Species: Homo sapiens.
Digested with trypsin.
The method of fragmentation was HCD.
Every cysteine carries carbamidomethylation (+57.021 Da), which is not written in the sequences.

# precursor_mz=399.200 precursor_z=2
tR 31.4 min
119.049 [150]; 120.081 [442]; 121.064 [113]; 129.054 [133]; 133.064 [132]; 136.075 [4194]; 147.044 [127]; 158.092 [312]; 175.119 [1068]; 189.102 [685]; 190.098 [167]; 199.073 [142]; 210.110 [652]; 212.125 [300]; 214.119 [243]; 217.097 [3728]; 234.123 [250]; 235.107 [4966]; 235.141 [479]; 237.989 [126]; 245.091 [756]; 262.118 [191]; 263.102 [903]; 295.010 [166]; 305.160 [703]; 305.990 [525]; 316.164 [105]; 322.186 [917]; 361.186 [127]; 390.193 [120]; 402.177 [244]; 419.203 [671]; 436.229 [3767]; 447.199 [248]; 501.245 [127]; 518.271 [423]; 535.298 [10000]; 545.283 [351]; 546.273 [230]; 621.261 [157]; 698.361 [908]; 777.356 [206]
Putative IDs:
1) [Acetyl]-GYVNFR 0.99
PTMs: acetylation on the N-terminus
Calculated monoisotopic mass: 796.3868 Da
Backbone bonds with an ion: 5 of 5
Neutral mass: 796.385 Da
Order not shown by the fragments: none
Peak labels: 120.08 F immonium, 136.08 Y immonium, 158.09 y_1-NH3, 175.12 y_1, 214.12 internal VN, 234.12 internal NF-CO, 235.11 a_2, 245.09 b_2-H2O, 262.12 internal NF, 263.10 b_2, 305.16 y_2-NH3, 322.19 y_2, 361.19 internal VNF, 390.19 parent-H2O++, 419.20 y_3-NH3, 436.23 y_3, 518.27 y_4-NH3, 535.30 y_4, 698.36 y_5